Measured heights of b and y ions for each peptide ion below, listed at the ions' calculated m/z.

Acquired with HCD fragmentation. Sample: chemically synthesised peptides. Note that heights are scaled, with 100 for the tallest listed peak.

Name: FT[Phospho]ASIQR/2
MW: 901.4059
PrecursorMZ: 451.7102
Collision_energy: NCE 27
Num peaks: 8
175.119 16 y1
252.150 1 y4²⁺
303.178 14 y2
329.090 10 b2
416.262 18 y3
503.294 77 y4
574.331 100 y5
755.345 7 y6

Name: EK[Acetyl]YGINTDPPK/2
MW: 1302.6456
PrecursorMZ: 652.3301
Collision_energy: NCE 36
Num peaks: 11
147.113 5 y1
244.166 23 y2
300.155 11 b2
341.218 100 y3
456.245 2 y4
463.219 2 b3
557.293 2 y5
671.336 7 y6
784.420 2 y7
841.441 10 y8
1004.505 10 y9

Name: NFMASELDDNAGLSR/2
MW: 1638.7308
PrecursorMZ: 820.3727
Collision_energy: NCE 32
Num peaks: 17
175.119 27 y1
262.119 100 b2
262.151 24 y2
375.235 4 y3
393.159 91 b3
432.257 19 y4
464.196 9 b4
503.294 15 y5
551.228 3 b5
617.337 50 y6
732.363 47 y7
847.390 63 y8
960.474 66 y9
1089.517 33 y10
1176.549 95 y11
1247.586 89 y12
1378.627 40 y13

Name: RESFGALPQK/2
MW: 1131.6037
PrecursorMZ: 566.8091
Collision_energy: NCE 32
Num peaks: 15
147.113 22 y1
275.171 6 y2
286.151 3 b2
324.659 3 b6²⁺
372.224 49 y3
381.201 4 b7²⁺
429.727 2 b8²⁺
485.308 3 y4
520.251 2 b4
577.273 3 b5
648.310 27 b6
761.394 100 b7
858.447 3 b8
976.510 1 y9
986.505 19 b9

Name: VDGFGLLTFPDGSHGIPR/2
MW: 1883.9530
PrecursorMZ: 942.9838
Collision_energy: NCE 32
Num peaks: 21
175.119 2 y1
215.103 3 b2
272.124 9 b3
272.172 18 y2
385.256 2 y3
442.277 9 y4
468.238 7 y9²⁺
476.214 2 b5
541.773 2 y10²⁺
579.336 6 y5
589.298 7 b6
648.838 2 y12²⁺
666.368 2 y6
723.390 44 y7
838.417 7 y8
935.469 100 y9
1082.538 49 y10
1183.585 71 y11
1296.670 50 y12
1409.754 7 y13
1466.775 12 y14

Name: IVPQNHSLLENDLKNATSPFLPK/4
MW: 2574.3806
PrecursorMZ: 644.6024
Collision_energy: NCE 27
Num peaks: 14
213.160 16 b2
244.166 8 y2
601.371 1 y5
608.358 5 y11²⁺
688.403 1 y6
722.893 3 y13²⁺
787.415 3 y14²⁺
788.417 100 y21³⁺
821.439 3 y22³⁺
843.957 3 y15²⁺
860.488 1 y8
944.500 1 b17²⁺
974.531 4 y9
1069.566 3 y19²⁺